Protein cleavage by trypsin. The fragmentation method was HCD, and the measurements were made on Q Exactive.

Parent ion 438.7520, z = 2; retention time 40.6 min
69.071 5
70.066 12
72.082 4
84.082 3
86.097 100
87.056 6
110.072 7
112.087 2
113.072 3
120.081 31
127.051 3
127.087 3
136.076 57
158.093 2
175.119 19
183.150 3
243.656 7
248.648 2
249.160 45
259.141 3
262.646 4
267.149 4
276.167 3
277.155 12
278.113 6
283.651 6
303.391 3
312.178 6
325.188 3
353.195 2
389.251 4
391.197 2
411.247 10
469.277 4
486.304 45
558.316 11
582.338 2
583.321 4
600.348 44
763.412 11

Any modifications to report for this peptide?
No.

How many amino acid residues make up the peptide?
Length: 7 residues.

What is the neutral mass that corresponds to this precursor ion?
875.489 Da, obtained as 2 × (m/z − 1.00728).

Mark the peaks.
175.119 = y1 | 276.167 = y2 | 389.251 = y3 | 486.304 = y4 | 243.656 = y4^2 | 600.348 = y5 | 763.412 = y6 | 277.155 = b2 | 391.197 = b3 | 158.093 = y1-NH3 | 469.277 = y4-NH3 | 582.338 = y5-H2O | 259.141 = b2-H2O | 583.321 = b5-H2O | 249.160 = a2 | 278.113 = int YN | 325.188 = int NPI | 70.066 = P immonium | 86.097 = L/I immonium | 87.056 = N immonium | 112.087 = R-NH3 immonium | 136.076 = Y immonium

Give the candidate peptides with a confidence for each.
IYNPITR - confident

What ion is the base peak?
The ion L/I immonium gives the peak at m/z 86.097; it corresponds to the immonium ion of leucine or isoleucine.